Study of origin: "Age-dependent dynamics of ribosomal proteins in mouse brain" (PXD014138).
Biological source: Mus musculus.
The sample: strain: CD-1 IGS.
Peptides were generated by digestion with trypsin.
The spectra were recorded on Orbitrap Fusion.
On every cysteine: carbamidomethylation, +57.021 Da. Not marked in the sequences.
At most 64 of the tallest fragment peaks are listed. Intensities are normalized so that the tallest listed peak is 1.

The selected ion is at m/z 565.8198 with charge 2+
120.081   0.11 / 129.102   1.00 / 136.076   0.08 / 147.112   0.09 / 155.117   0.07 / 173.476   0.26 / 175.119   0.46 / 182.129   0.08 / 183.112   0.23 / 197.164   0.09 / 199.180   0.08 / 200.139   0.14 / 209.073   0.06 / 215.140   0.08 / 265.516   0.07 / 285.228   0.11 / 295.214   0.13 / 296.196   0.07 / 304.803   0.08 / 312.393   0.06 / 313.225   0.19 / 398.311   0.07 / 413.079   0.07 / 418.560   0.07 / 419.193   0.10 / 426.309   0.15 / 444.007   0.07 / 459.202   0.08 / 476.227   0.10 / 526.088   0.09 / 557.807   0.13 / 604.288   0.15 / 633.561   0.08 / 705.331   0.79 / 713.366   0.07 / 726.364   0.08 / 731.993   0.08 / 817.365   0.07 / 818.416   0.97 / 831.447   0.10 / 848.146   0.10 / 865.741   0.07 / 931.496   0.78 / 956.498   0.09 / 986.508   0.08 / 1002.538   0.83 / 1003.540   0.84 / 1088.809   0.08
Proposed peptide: KAILTQWDR
ID confidence: 0.99
Runners-up: none found
PTMs: none | Molecular formula: C51H83N15O14 | Precursor error: +0.6 ppm | Backbone bonds with an ion: 7 of 8 | Protein match: Flavin-containing monooxygenase 1 (Fmo1, P50285) | Residues the ladder does not order: W7-D8
Identified fragments: 175.119 is y1 | 182.129 is b2-18 | 183.112 is b2-17 | 200.139 is b2 | 215.140 is LT internal | 285.228 is a3 | 295.214 is b3-18 | 296.196 is b3-17 | 313.225 is b3 | 398.311 is a4 | 426.309 is b4 | 459.202 is y3-17 | 476.227 is y3 | 604.288 is y4 | 705.331 is y5 | 818.416 is y6 | 931.496 is y7 | 1002.538 is y8 | 1003.540 is y8 iso1